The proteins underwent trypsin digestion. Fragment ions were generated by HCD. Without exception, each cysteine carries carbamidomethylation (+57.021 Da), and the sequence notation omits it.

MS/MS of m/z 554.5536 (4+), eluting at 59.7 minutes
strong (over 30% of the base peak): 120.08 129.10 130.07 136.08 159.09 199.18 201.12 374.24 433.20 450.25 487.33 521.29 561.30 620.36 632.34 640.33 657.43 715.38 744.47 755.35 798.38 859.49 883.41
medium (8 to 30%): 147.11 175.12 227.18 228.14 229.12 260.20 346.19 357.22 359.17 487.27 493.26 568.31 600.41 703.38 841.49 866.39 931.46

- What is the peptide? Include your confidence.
  DIKPNFPSWSALDSGLLNLK
How sure: confident

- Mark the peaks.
  Imm-F (120.08) | y1-H2O (129.10) | y1 (147.11) | Imm-W (159.09) | a2 (201.12) | b2 (229.12) | y2 (260.20) | b3 (357.22) | int PNF (359.17) | y3 (374.24) | int KPNF (487.27) | y4 (487.33) | b5 (568.31) | y5 (600.41) | y6 (657.43) | b6 (715.38) | y7 (744.47) | y8-H2O (841.49) | y8 (859.49)

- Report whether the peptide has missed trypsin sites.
  Missed sites: 0.